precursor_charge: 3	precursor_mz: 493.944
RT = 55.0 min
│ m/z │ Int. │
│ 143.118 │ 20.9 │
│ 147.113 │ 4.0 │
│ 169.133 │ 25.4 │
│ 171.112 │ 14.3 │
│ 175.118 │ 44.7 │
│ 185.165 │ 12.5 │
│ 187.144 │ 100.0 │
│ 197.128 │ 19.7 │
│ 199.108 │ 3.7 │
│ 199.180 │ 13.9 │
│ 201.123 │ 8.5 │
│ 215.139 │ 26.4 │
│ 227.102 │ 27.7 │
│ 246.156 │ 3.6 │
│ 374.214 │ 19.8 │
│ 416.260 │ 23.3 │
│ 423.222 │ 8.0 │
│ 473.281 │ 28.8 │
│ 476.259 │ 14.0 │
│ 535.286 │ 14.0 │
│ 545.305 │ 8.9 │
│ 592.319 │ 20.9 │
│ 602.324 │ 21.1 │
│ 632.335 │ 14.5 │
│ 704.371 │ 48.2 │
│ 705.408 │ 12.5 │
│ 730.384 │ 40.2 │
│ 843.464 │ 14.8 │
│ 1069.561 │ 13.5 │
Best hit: TLPVPELGAEVQAR (near certain)
Theoretical neutral mass: 1478.8093 Da
Share of listed intensity explained: 67%
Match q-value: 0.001
Order taken from the database: T1-L2, P3-V4, P5-E6, G8-A9
Ion assignments:
y1	175.118
y2	246.156
y3	374.214
y4	473.281
y5	602.324
y7	730.384
y8	843.464
y10	1069.561
y10^2	535.286
b2	215.139
b2-18	197.128
a2	187.144
internal LG-28	143.118
internal LG	171.112
internal PE-28	199.108
internal PE	227.102
internal PVPE	423.222
Looks chimeric with: RGVYLDFSEAIGR [z=3] - y4 416.260, b4 476.259, y5 545.305, y6 632.335, b6 704.371

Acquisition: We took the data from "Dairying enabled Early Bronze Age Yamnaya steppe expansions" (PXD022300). Proteins were proteolysed with trypsin. Note that the instrument was Q Exactive HF.